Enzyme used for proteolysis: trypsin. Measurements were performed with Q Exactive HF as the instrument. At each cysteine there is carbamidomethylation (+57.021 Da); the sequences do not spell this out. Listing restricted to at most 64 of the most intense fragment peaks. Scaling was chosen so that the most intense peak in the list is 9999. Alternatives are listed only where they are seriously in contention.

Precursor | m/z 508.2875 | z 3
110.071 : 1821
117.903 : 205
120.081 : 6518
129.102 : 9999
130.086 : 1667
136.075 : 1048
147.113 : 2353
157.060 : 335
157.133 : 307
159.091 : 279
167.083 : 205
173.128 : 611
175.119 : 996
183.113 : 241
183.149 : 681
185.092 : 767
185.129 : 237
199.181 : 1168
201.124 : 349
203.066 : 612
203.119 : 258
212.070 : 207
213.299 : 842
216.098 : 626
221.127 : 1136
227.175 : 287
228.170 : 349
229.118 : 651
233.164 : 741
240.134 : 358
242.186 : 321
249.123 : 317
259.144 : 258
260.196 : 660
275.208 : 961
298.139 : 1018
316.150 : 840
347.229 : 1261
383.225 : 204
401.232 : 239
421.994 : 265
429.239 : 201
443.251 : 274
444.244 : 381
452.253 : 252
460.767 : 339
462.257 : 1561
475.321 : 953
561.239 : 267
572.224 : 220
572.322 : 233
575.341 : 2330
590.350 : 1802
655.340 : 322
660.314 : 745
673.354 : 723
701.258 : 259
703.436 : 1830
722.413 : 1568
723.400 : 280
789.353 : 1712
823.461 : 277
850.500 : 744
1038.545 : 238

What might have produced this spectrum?
KVKETNTFIDSLK
Confidence: high

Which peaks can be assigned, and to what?
120.081 immonium F; 129.102 y1-18; 130.086 y1-17; 147.113 y1; 228.170 b2; 242.186 y2-18; 260.196 y2; 298.139 internal IDS-18; 316.150 internal IDS; 347.229 y3; 401.232 b7^2; 444.244 y4-18; 462.257 y4; 575.341 y5; 722.413 y6; 823.461 y7; 1038.545 y9

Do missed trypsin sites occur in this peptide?
2 skipped, after K1 and K3.

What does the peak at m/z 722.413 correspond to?
The ion at m/z 722.413 is y6, corresponding to the last 6 residues (FIDSLK), charge 1+.

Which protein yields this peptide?
Apple domain-containing protein (DPMN_079678, A0A9D3YTL4), residues 59 to 71.